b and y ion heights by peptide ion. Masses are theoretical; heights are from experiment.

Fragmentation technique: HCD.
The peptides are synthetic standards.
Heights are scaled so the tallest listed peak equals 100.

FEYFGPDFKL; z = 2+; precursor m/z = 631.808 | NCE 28
132.102 2 y(1)
260.197 12 y(2)
277.118 100 b(2)
407.265 16 y(3)
412.221 2 y(7)^2+
440.182 29 b(3)
493.753 5 y(8)^2+
522.292 2 y(4)
587.250 2 b(4)
619.345 15 y(5)
644.271 1 b(5)
676.366 59 y(6)
823.435 44 y(7)
856.351 2 b(7)
986.498 69 y(8)
1003.420 1 b(8)
1115.541 10 y(9)

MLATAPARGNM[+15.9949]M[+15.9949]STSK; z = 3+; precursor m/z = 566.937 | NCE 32
147.113 8 y(1)
234.145 10 y(2)
245.132 40 b(2)
316.169 12 b(3)
335.193 4 y(3)
417.217 2 b(4)
422.225 3 y(4)
565.776 4 b(11)^2+
569.260 1 y(5)
606.279 34 y(11)^2+
641.798 21 y(12)^2+
692.321 37 y(13)^2+
727.840 100 y(14)^2+
784.382 17 y(15)^2+
1211.551 1 y(11)

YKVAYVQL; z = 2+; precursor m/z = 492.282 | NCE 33
132.102 83 y(1)
260.160 32 y(2)
292.166 42 b(2)
313.171 4 b(5)^2+
359.229 6 y(3)
362.705 3 b(6)^2+
462.271 46 b(4)
522.292 1 y(4)
625.334 100 b(5)
724.403 57 b(6)
820.493 3 y(7)
852.461 11 b(7)

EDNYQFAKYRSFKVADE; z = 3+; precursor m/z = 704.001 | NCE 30
148.060 68 y(1)
245.077 53 b(2)
263.087 65 y(2)
334.124 15 y(3)
359.120 41 b(3)
433.193 10 y(4)
476.248 5 y(8)^2+
522.183 15 b(4)
557.780 28 y(9)^2+
561.288 9 y(5)
621.828 23 y(10)^2+
650.242 3 b(5)
657.346 69 y(11)^2+
708.356 3 y(6)
730.880 100 y(12)^2+
775.357 7 b(12)^2+
794.910 74 y(13)^2+
839.405 11 b(13)^2+
876.441 36 y(14)^2+
888.939 9 b(14)^2+
924.457 14 b(15)^2+
933.463 30 y(15)^2+
951.489 3 y(8)
981.971 4 b(16)^2+
990.976 10 y(16)^2+
1114.553 6 y(9)
1242.648 3 y(10)
1313.685 5 y(11)
1460.753 3 y(12)

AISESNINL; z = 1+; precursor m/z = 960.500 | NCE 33
185.128 81 b(2)
246.145 57 y(2)
272.160 52 b(3)
359.229 7 y(3)
401.203 42 b(4)
488.235 28 b(5)
602.278 100 b(6)
715.362 76 b(7)

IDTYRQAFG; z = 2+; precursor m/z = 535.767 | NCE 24
223.108 80 y(2)
229.118 61 b(2)
294.145 6 y(3)
330.166 13 b(3)
389.198 9 b(6)^2+
421.711 16 y(7)^2+
422.203 8 y(4)
424.717 37 b(7)^2+
498.251 40 b(8)^2+
578.305 19 y(5)
649.330 9 b(5)
741.368 25 y(6)
777.389 11 b(6)
842.416 89 y(7)
848.426 100 b(7)
957.442 57 y(8)

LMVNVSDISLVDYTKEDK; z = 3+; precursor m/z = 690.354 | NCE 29
147.113 22 y(1)
245.132 67 b(2)
262.140 10 y(2)
344.200 6 b(3)
391.182 5 y(3)
458.243 10 b(4)
519.277 11 y(4)
599.304 12 y(10)^2+
620.325 11 y(5)
655.846 10 y(11)^2+
713.359 13 y(12)^2+
756.875 58 y(13)^2+
783.388 15 y(6)
806.409 32 y(14)^2+
863.431 63 y(15)^2+
872.455 9 b(8)
898.415 34 y(7)
904.461 14 b(16)^2+
912.965 100 y(16)^2+
959.487 7 b(9)
978.485 26 y(17)^2+
997.484 31 y(8)
1110.568 16 y(9)
1197.600 39 y(10)
1310.684 14 y(11)
1425.711 8 y(12)
1512.743 23 y(13)

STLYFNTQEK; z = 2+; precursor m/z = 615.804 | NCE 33
147.113 7 y(1)
189.087 50 b(2)
276.155 11 y(2)
302.171 19 b(3)
404.214 15 y(3)
465.234 6 b(4)
505.262 29 y(4)
619.305 42 y(5)
766.373 100 y(6)
929.436 84 y(7)
1042.520 27 y(8)

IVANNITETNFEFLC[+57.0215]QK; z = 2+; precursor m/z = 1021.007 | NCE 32
147.113 5 y(1)
213.160 51 b(2)
275.171 17 y(2)
284.197 13 b(3)
398.240 15 b(4)
435.202 86 y(3)
512.283 48 b(5)
548.286 44 y(4)
625.367 19 b(6)
695.354 57 y(5)
824.397 34 y(6)
971.466 26 y(7)
1085.508 33 y(8)
1186.556 49 y(9)
1315.599 39 y(10)
1416.646 100 y(11)
1529.730 15 y(12)

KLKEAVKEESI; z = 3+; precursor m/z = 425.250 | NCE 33
132.102 100 y(1)
219.134 26 y(2)
242.186 25 b(2)
285.684 3 b(5)^2+
370.281 10 b(3)
399.266 5 b(7)^2+
463.787 11 b(8)^2+
499.324 7 b(4)
516.782 3 y(9)^2+
528.308 11 b(9)^2+
570.361 15 b(5)
571.824 26 b(10)^2+
605.314 21 y(5)
669.429 34 b(6)
704.383 7 y(6)
797.524 5 b(7)
904.462 3 y(8)

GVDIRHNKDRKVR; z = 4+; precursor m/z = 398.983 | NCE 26
157.097 3 b(2)
279.695 2 y(4)^2+
403.574 2 y(9)^3+
441.269 22 y(10)^3+
458.278 2 y(7)^2+
473.604 2 b(12)^3+
479.611 100 y(11)^3+
512.634 1 y(12)^3+

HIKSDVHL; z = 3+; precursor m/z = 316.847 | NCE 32
132.102 30 y(1)
190.126 4 b(3)^2+
233.642 7 b(4)^2+
251.150 100 b(2)
269.161 74 y(2)
291.156 14 b(5)^2+
340.690 3 b(6)^2+
368.229 12 y(3)
379.245 5 b(3)
409.219 3 b(7)^2+
466.277 3 b(4)
483.256 9 y(4)
570.288 9 y(5)
581.304 18 b(5)
680.373 7 b(6)
698.383 5 y(6)

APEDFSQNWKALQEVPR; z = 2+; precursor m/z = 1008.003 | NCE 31
169.097 9 b(2)
175.119 12 y(1)
272.172 56 y(2)
371.240 32 y(3)
413.167 30 b(4)
500.283 12 y(4)
628.341 44 y(5)
728.389 20 y(12)^2+
741.425 62 y(6)
775.326 12 b(7)
801.923 50 y(13)^2+
812.462 100 y(7)
859.436 32 y(14)^2+
940.557 73 y(8)
972.484 50 y(16)^2+
1075.448 12 b(9)
1126.637 39 y(9)
1240.680 58 y(10)
1368.738 11 y(11)
1455.770 38 y(12)